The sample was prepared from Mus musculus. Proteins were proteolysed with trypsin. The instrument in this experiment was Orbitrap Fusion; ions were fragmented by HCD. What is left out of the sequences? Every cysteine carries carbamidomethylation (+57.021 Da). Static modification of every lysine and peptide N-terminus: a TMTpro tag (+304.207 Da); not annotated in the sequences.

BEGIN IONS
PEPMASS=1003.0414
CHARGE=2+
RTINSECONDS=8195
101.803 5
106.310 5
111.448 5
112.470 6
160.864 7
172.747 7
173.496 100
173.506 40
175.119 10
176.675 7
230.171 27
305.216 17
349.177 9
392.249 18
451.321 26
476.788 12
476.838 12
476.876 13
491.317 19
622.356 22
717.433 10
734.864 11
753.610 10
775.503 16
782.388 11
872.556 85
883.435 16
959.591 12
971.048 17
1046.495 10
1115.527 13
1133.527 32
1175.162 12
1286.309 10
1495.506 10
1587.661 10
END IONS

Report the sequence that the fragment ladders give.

The precursor at m/z 1003.0414, charge 2+, has a neutral mass of 2004.068 Da.

y fragments, read from the C-terminus, starting with one water and one proton (19.018):
y1 451.321: +432.303 = K(+304.21)
y? 775.503: +324.182 = an open gap
y? 872.556: +97.053 = P
y? 959.591: +87.035 = S
Subtract the last y ion from the whole peptide (MH+): 1045.48 = an open gap

From a start of one proton (1.007), the b ions read from the N-terminal end:
b1 392.249: +391.242 = S with the terminal +304.21
b2 491.317: +99.068 = V
b3 622.356: +131.039 = M
b4 782.388: +160.032 = C(+57.02)
b5 883.435: +101.047 = T
b6 1046.495: +163.060 = Y
b7 1133.527: +87.032 = S

Sequence with mass gaps: SVMCTYSP[324.182 Da]K.

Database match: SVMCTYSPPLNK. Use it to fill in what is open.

324.182 = PLN (calculated 324.180)
Its calculated mass is 2004.067 Da, and the precursor gives 2004.068.

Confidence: 99%
Fragment matches: 872.56 y5; 1133.53 b7; 451.32 y1; 622.36 b3; 491.32 b2; 392.25 b1; 305.22 tag ion; 883.44 b5; 775.50 y4; 1115.53 b7-H2O; 959.59 y6; 782.39 b4; 1046.50 b6